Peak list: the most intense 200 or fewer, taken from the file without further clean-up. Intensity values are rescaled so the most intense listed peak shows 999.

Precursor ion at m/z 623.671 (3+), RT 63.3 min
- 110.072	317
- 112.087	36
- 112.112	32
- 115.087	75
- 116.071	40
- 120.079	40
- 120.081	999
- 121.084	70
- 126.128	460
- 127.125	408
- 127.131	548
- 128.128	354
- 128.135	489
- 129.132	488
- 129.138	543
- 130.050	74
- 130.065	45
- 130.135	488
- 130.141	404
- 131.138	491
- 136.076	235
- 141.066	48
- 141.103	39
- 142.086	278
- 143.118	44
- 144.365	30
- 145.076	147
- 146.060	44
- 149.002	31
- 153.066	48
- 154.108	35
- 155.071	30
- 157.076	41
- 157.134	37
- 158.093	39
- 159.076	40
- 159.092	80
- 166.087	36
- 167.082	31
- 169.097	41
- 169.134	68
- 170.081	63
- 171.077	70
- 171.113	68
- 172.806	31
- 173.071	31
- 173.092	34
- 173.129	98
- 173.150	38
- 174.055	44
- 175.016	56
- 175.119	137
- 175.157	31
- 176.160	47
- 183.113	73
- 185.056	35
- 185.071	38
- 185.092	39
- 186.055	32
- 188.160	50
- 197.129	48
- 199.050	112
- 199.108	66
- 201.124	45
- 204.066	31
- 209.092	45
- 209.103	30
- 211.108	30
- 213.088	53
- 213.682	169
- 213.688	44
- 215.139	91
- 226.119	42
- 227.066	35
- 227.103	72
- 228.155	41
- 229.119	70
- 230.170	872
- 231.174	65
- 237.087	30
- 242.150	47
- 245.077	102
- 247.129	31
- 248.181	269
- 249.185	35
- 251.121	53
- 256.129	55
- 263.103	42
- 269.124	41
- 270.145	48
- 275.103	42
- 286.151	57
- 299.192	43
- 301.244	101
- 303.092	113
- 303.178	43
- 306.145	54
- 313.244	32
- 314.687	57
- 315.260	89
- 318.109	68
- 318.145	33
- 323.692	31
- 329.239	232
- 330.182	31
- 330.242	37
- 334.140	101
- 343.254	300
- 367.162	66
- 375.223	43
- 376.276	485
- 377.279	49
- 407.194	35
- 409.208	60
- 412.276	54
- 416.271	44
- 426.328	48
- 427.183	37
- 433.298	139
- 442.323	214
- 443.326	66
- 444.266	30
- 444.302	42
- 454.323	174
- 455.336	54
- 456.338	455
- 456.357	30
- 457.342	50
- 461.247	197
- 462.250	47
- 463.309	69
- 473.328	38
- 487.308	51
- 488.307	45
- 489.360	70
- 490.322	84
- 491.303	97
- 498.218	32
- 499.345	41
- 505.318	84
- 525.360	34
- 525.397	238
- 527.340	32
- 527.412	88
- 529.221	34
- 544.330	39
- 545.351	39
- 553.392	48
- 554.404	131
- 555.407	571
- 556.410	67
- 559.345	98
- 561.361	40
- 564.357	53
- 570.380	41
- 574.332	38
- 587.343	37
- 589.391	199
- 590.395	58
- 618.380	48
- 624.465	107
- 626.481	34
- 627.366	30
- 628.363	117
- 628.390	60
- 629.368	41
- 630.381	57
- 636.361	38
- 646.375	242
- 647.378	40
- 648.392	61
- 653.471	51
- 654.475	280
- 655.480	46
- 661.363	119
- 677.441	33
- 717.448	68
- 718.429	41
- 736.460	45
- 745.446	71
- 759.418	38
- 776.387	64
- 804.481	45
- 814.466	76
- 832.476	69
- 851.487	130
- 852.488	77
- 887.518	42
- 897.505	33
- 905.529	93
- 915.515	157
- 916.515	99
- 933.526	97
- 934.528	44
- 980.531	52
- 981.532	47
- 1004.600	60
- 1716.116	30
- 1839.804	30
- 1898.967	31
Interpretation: [TMT6plex]-VLFFDELDSIGTQR, 0.99
Modified residues: a TMT 6/10/11-plex tag on the N-terminus
Monoisotopic mass: 1867.9883 Da
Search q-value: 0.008
Precursor neutral mass: 1867.991 Da
Cleavage: one end was not made by the enzyme
Residues the ladder does not order: G11-T12
Annotated peaks: immonium F at 120.081 | intact tag at 230.170 | tag reporter at 127.131 | tag reporter at 129.138 | tag reporter at 131.138 | tag reporter at 128.135 | tag reporter at 130.135 | tag reporter at 129.132 | tag reporter at 126.128 | tag reporter at 127.125 | tag reporter at 130.141 | tag reporter at 128.128 | b1 at 329.239 | b2 at 442.323 | b3 at 589.391 | y4 at 461.247 | y1 at 175.119 | b5 at 851.487 | y6 at 661.363 | a1 at 301.244 | b5 isotope at 852.488 | immonium F isotope at 121.084 | b2 isotope at 443.326 | intact tag isotope at 231.174 | y7 at 776.387 | b3 isotope at 590.395 | y2-NH3 at 286.151 | b6 at 980.531 | b6 isotope at 981.532 | y4 isotope at 462.250 | b4 at 736.460 | y2 at 303.178 | y1-NH3 at 158.093 | y5 at 574.332 | b1 isotope at 330.242 | immonium R-NH3 at 112.087

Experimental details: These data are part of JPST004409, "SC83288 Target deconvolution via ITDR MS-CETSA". organism=Plasmodium falciparum. Sample details: run type: fraction series; material: live cells; treatment: SC83288 dose series and vehicle (DMSO); thermal challenge temperature: 37 °C; TMT channels: 10-point SC83288 concentration range and DMSO; fraction: 8. enzyme=trypsin. Spectra were recorded on Q Exactive using HCD fragmentation.